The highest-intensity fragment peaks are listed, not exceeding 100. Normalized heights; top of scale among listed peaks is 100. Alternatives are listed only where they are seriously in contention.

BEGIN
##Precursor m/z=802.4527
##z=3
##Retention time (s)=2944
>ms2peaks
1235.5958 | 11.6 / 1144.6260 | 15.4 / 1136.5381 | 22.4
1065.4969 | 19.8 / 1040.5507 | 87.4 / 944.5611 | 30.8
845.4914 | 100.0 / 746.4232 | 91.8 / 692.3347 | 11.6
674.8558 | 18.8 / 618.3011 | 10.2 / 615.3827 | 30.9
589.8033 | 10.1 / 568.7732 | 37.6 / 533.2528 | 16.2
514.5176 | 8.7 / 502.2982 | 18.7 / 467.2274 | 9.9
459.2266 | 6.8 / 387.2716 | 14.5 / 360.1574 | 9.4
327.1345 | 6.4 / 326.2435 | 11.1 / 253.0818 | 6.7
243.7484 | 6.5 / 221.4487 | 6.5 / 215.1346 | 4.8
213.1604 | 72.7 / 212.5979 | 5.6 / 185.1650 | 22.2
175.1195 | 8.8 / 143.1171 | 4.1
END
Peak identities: 175.1195: y1, 185.1650: a2, 213.1604: b2, 326.2435: b3, 360.1574: internal MID, 387.2716: y3, 459.2266: internal VMID, 502.2982: y4, 615.3827: y5, 746.4232: y6, 845.4914: y7, 944.5611: y8, 1040.5507: y19^2+
Possible identities:
#1 VLIPVAHGTEPFEAVVMIDVLR (90%)
Modifications: none
Formula: C111H181N27O30S
Theoretical neutral mass: 2404.3188 Da
Matched intensity: 68%
Bonds covered: 9 of 21
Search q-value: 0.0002
Observed mass: 2404.336 Da
Order taken from the database: V1-L2, P4-A14, V20-L21

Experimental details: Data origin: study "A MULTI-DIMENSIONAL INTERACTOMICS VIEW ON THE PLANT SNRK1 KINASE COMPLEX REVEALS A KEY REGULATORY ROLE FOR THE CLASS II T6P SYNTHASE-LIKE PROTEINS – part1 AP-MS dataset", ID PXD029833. Material from Arabidopsis thaliana was analysed. The sample was digested using trypsin.